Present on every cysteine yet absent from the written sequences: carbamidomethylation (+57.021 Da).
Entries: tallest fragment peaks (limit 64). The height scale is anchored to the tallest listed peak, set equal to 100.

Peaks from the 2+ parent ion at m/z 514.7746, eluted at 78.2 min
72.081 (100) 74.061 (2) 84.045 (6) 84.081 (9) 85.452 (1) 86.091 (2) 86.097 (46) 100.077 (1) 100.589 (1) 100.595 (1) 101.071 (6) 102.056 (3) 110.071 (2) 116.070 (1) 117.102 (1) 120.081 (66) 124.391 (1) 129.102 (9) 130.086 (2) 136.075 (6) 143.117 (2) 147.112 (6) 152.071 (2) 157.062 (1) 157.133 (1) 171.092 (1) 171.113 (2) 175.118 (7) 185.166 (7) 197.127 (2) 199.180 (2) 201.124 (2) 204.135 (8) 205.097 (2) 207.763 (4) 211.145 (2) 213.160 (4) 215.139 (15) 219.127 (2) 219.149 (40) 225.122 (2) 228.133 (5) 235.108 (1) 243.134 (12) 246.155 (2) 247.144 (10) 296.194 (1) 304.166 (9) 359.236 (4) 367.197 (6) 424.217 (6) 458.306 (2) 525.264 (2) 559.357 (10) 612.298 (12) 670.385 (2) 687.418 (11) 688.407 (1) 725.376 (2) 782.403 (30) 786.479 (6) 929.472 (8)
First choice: VFGLSTGYGK
Chance of being right: 0.99
Modifications: none
Elemental formula: C48H73N11O14
Matched intensity: 74%
Bond coverage: 9 of 9
Protein: Phosphohistidine phosphatase 1-like (LOC100189978, A0A674G986)
Precursor neutral mass: 1027.535 Da
Peak identities: 72.081 imm V | 74.061 imm T | 84.081 imm K-17 | 86.097 imm L/I | 120.081 imm F | 129.102 y(1)-18 | 130.086 y(1)-17 | 136.075 imm Y | 143.117 internal GL-28 | 147.112 y(1) | 171.113 internal GL | 201.124 internal LS | 204.135 y(2) | 205.097 internal FG | 219.149 a(2) | 247.144 b(2) | 304.166 b(3) | 367.197 y(3) | 424.217 y(4) | 525.264 y(5) | 612.298 y(6) | 725.376 y(7) | 782.403 y(8) | 929.472 y(9)
Likely also present: ELVQTVLAR [z=2] - 175.118 y(1) | 243.134 b(2) | 246.155 y(2) | 458.306 y(4) | 559.357 y(5) | 687.418 y(6) | 786.479 y(7)

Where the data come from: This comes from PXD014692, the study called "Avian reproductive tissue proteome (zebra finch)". The sample under study is from Taeniopygia guttata. The study characterises the germline-restricted chromosome (GRC) of the zebra finch and tests whether GRC-linked gene paralogs are translated. Testes from seven males and ovaries from two females were analysed by gel-fractionated shotgun proteomics, searching for peptides specific to GRC-linked versus autosomal paralogs. Gonads dounced in RIPA buffer, 150 µg protein run on NuPAGE gel, 4 molecular-weight fractions per sample, in-gel trypsin digestion, StageTip desalting; EASY-nLC 1200 C18 215-min gradient, Q Exactive HF Top20 DDA, MaxQuant LFQ. Recorded for this sample: run type: fraction series; extract: RIPA buffer protein extract, SDS-PAGE in-gel tryptic digest. Digested with trypsin. Fragmentation | HCD.